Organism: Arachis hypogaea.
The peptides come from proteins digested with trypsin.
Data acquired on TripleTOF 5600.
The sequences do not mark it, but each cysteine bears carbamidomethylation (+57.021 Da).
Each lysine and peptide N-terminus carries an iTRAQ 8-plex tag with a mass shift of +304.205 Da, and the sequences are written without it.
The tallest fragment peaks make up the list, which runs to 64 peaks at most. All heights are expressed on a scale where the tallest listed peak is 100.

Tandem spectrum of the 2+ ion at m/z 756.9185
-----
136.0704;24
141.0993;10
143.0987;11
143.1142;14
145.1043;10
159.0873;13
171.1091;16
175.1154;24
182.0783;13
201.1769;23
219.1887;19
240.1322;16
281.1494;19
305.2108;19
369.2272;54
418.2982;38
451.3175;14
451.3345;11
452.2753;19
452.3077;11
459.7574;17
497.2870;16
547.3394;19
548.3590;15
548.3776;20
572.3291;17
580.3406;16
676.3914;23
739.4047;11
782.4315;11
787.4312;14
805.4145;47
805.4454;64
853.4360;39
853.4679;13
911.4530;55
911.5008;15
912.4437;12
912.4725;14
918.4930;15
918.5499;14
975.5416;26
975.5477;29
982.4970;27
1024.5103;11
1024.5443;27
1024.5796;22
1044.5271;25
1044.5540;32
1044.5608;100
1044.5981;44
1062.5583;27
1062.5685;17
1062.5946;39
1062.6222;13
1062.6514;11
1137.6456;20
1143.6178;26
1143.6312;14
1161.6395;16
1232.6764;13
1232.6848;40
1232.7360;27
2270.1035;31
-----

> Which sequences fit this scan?
IEEELGSVAVY
ID confidence: 99%

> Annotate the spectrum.
b4 at 805.41, b1 at 418.30, b7-H2O at 1044.55, b7 at 1062.56, b8-H2O at 1143.62, b6 at 975.54, b3 at 676.39, y2 at 281.15, intact tag at 305.21, b2 at 547.34, b8 at 1161.64, b5 at 918.49, y1 at 182.08, b9 at 1232.68